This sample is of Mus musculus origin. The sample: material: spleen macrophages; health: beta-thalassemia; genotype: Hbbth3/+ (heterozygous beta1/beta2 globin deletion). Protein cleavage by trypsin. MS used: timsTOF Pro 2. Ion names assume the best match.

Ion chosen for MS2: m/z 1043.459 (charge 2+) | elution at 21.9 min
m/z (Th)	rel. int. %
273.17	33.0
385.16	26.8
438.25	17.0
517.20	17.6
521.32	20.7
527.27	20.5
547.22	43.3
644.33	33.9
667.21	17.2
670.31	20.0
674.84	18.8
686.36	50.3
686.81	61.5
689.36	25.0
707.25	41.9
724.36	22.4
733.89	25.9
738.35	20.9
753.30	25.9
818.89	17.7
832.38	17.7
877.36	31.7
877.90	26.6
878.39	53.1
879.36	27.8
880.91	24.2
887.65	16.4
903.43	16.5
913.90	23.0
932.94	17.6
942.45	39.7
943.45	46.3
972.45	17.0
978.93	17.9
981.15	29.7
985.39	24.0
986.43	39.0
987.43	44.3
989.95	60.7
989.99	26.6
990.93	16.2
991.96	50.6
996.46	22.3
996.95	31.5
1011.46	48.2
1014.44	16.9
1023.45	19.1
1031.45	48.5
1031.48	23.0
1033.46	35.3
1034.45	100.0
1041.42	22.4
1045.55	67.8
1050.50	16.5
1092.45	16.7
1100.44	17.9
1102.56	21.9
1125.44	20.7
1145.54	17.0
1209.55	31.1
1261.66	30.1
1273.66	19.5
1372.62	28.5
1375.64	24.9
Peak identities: nothing assigned
Assignment: no confident match
Observed mass: 2084.903 Da